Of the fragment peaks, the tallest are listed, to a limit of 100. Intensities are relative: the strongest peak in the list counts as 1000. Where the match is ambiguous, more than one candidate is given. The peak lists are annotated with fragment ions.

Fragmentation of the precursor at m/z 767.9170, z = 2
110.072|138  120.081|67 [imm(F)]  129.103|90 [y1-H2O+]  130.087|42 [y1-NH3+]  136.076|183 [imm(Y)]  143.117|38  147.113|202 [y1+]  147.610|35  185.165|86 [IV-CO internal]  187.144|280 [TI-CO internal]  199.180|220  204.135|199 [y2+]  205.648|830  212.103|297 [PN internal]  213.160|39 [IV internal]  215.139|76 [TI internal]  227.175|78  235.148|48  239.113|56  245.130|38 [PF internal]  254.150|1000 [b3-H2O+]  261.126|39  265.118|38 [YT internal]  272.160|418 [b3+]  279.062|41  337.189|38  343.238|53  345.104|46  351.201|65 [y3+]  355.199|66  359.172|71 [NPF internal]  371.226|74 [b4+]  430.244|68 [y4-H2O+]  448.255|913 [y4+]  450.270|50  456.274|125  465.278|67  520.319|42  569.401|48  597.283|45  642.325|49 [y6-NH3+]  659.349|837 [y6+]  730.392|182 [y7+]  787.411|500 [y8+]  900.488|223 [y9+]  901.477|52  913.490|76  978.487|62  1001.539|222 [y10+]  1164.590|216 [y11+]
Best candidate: GTIVYTLGAPNPFGK, almost certain
Mods: none
Formula: C72H111N17O20
Calculated mass: 1533.8191 Da
Share of listed intensity explained: 74%
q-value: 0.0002
From protein: Mbh8 NADH dehydrogenase subunit-integral membrane protein (Like CooM) (PF1430, Q8U100)
Protein's organism: Pyrococcus furiosus

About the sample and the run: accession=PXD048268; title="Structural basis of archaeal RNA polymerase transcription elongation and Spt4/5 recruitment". This sample is of Pyrococcus furiosus origin. Sample conditions: strain: HisOnly; material: His-tag affinity eluate from cell lysate; genotype: plasmid expressing 6xHis-tag only; treatment: pulldown bait: His-tag only (control); time: 12 hours growth; medium: half-strength SME with yeast extract, peptone, pyruvate; setting: 95 °C, anaerobic. The peptides result from digestion with trypsin. Source instrument: Q Exactive HF.